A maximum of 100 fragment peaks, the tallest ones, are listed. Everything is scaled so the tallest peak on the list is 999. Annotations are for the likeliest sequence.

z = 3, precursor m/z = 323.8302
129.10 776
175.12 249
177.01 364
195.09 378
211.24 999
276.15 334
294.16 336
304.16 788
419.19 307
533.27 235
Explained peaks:
175.12	y1
195.09	b2
276.15	b5++
294.16	b3
304.16	y2
419.19	y3
Sequences that fit:
- HGVEKDER 0.99
Molecular formula: C39H64N14O15
Error: +1.2 ppm
Share of listed intensity explained: 50%
Bond coverage: 5 of 7
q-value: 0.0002
From protein: DNA-directed RNA polymerase subunit beta (rpoB, Q57CP8)
Taxon: Brucella abortus
Precursor neutral mass: 968.469 Da
Residues the ladder does not order: H1-G2, E4-K5

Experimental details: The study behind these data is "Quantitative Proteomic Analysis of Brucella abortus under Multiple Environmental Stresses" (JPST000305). Material from Brucella abortus was analysed. Digestion: trypsin. Recorded on Q Exactive.